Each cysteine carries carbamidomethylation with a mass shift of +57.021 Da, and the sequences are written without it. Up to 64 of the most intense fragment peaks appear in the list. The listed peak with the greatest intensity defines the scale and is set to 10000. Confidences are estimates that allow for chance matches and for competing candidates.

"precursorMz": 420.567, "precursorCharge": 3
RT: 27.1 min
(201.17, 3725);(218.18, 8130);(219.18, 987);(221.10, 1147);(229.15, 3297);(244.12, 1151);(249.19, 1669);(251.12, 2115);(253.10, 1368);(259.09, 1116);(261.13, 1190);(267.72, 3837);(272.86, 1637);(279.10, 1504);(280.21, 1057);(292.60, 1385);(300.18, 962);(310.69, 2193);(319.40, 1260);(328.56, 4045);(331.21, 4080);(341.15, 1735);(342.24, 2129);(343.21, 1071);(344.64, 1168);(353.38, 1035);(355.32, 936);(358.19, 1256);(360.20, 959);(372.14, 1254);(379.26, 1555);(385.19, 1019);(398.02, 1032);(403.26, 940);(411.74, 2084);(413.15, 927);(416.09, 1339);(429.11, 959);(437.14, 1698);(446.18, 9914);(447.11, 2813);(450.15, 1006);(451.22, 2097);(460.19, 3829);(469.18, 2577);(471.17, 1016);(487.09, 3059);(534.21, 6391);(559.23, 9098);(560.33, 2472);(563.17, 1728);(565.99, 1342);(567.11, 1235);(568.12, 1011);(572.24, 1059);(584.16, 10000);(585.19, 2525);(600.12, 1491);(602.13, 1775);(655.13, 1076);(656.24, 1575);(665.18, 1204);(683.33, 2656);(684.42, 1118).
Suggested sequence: ETKQDVIDIAK
P(correct): 99%
Elemental formula: C54H94N14O20; Theoretical neutral mass: 1258.6769 Da; Explained intensity: 33%; Protein match: Biotin synthase (bioB, P53557); Protein's organism: Bacillus subtilis; Precursor neutral mass: 1258.679 Da
Fragment annotation: 218.18 (y2) | 331.21 (y3) | 446.18 (y4) | 447.11 (y4 13C) | 451.22 (y8++) | 469.18 (b4-H2O) | 487.09 (b4) | 559.23 (y5) | 560.33 (y5 13C) | 565.99 (y10++) | 602.13 (b5)

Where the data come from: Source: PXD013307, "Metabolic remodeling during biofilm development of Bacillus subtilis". The origin of the sample is Bacillus subtilis subsp. subtilis NCIB 3610 = ATCC 6051 = DSM 10. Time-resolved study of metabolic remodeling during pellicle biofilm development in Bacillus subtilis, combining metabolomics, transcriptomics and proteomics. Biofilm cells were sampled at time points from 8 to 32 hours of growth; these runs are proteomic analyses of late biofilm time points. Sample conditions: strain: NCIB 3610; material: pellicle biofilm cells; time: 32 h. Digestion enzyme: trypsin. Fragmented using HCD. Fragment m/z values are accurate only to about 0.5.